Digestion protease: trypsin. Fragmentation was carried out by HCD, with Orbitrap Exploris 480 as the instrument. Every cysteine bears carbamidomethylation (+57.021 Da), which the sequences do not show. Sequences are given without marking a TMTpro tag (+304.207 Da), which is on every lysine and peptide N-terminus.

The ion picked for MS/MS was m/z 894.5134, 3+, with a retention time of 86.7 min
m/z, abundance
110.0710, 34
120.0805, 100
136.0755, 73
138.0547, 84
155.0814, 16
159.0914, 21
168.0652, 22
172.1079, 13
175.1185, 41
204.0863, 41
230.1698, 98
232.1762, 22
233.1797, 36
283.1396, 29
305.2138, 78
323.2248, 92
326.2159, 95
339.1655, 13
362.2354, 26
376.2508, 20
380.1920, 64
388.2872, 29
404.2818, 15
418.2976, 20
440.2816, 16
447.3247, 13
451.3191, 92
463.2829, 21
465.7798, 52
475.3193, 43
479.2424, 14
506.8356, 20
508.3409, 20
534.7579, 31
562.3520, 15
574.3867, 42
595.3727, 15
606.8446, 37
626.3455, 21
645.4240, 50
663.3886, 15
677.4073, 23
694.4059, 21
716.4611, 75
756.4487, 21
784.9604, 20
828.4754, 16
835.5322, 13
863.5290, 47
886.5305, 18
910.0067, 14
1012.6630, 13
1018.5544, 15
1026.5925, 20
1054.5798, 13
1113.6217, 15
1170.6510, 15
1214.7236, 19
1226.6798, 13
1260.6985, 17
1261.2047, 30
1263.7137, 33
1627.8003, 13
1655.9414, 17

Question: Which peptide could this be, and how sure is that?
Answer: GIVAAFYSGPSLSDKEK, 99%

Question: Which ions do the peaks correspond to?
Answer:
| m/z | ion |
|---|---|
| 451.3191 | y1 |
| 1012.6630 | y3 |
| 506.8356 | y3++ |
| 1214.7236 | y5 |
| 756.4487 | y8++ |
| 784.9604 | y9++ |
| 1655.9414 | y10 |
| 828.4754 | y10++ |
| 910.0067 | y11++ |
| 1054.5798 | y14++ |
| 362.2354 | b1 |
| 475.3193 | b2 |
| 574.3867 | b3 |
| 645.4240 | b4 |
| 716.4611 | b5 |
| 863.5290 | b6 |
| 1026.5925 | b7 |
| 1113.6217 | b8 |
| 1170.6510 | b9 |
| 562.3520 | y2-H2O |
| 447.3247 | a2 |
| 835.5322 | a6 |
| 120.0805 | imm(F) |
| 136.0755 | imm(Y) |
| 305.2138 | whole tag |

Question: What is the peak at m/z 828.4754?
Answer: Identity of m/z 828.4754: y10++ - the last 10 residues (SGPSLSDKEK), charge 2+.

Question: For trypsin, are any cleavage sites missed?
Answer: Number missed: 1, directly after K15.